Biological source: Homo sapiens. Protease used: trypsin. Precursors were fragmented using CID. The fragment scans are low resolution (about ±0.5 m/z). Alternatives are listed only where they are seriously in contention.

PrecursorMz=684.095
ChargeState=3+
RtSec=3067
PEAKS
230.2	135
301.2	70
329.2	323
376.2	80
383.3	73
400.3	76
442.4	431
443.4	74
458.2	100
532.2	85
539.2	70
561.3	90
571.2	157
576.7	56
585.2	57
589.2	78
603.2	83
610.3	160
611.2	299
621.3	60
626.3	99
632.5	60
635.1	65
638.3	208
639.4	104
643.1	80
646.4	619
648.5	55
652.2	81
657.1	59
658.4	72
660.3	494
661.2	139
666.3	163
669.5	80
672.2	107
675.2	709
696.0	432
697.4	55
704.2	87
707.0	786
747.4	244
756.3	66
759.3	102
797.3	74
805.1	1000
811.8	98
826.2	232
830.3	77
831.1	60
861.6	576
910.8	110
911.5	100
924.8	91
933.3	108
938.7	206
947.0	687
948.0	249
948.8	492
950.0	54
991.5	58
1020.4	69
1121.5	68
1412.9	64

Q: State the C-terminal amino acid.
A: Arginine, R.

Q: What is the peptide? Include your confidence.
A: (tmt)-VLPVPQK(tmt)AVPYPQR
Probability correct: 99%

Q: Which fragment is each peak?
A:
ion	m/z
a1	301.2
b1	329.2
y3-NH3	383.3
y3	400.3
b2	442.4
b2 M+1	443.4
b3	539.2
b7(2+)	611.2
b4	638.3
b4 M+1	639.4
b8(2+)	646.4
y9(2+)	658.4
y5	660.3
y5 M+1	661.2
b9(2+)	696.0
y10(2+)	707.0
y11(2+)	756.3
y6	759.3
y12(2+)	805.1
b11(2+)	826.2
y7	830.3
y13(2+)	861.6
b13(2+)	938.7
y10	1412.9

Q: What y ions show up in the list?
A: y3, y5, y6, y7, y9, y10, y11, y12 and y13.

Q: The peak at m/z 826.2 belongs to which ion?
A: mz=826.2; ion=b11(2+); description=the first 11 residues (VLPVPQKAVPY), charge 2+

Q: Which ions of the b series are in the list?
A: b1, b2, b3, b4, b7, b8, b9, b11 and b13.

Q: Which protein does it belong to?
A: Beta-casein (CSN2, P02666, Bos taurus), residues 185 to 198.